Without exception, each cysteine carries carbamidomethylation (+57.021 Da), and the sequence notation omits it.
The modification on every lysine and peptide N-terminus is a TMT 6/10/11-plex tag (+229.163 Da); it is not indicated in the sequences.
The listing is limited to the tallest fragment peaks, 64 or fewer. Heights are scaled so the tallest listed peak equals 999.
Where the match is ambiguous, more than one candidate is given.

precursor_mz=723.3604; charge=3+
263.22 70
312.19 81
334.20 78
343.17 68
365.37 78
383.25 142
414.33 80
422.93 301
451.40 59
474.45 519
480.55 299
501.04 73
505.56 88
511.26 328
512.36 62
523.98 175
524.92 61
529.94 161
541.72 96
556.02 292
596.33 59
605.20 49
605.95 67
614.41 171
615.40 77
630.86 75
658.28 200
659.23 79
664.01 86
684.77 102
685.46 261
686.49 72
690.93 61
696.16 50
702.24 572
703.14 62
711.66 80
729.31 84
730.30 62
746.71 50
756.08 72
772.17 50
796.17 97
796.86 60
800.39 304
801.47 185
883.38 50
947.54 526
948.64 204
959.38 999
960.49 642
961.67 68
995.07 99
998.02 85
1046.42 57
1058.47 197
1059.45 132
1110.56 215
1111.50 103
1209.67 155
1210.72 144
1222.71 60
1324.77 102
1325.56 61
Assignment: LASLADM(+15.99)YVN(+0.98)DAFGAAHR [high, 95%]
Modified residues: oxidation on M7 and deamidation on N10
Chemical formula: C92[13C]4H147N24[15N]O30S
Theoretical neutral mass: 2167.0571 Da
Mass error: +1.0 ppm
Matched intensity: 73%
Neutral mass: 2167.059 Da
Matched peaks: 312.19 is y2 +HR, 383.25 is y3 +A, 511.26 is y5 +GA, 658.28 is y6 +F, 729.31 is y7 +A, 422.93 is y8²⁺ +D, 959.38 is y9 +N(+0.98), 480.55 is y9²⁺, 1058.47 is y10 +V, 529.94 is y10²⁺, 684.77 is y12²⁺ +M(+15.99)Y, 343.17 is b1 +L, 414.33 is b2 +A, 614.41 is b4 +SL, 685.46 is b5 +A, 800.39 is b6 +D, 947.54 is b7 +M(+15.99), 474.45 is b7²⁺, 1110.56 is b8 +Y, 556.02 is b8²⁺, 1209.67 is b9 +V, 1324.77 is b10 +N(+0.98), 756.08 is b12²⁺ +DA, 512.36 is y5 isotope, 615.40 is b4 isotope, 659.23 is y6 isotope, 686.49 is b5 isotope, 801.47 is b6 isotope, 948.64 is b7 isotope, 960.49 is y9 isotope, 1059.45 is y10 isotope, 1111.50 is b8 isotope, 1210.72 is b9 isotope

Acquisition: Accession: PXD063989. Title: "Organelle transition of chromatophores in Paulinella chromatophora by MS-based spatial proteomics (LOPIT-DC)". The analysed material came from Paulinella chromatophora. Experimental condition: material: cells; channels: 10 differential centrifugation fractions plus whole cell lysate. Cleaved with trypsin. The mass spectrometer used was Orbitrap Fusion Lumos, with CID as the fragmentation method. The fragment scans are low resolution (about ±0.5 m/z).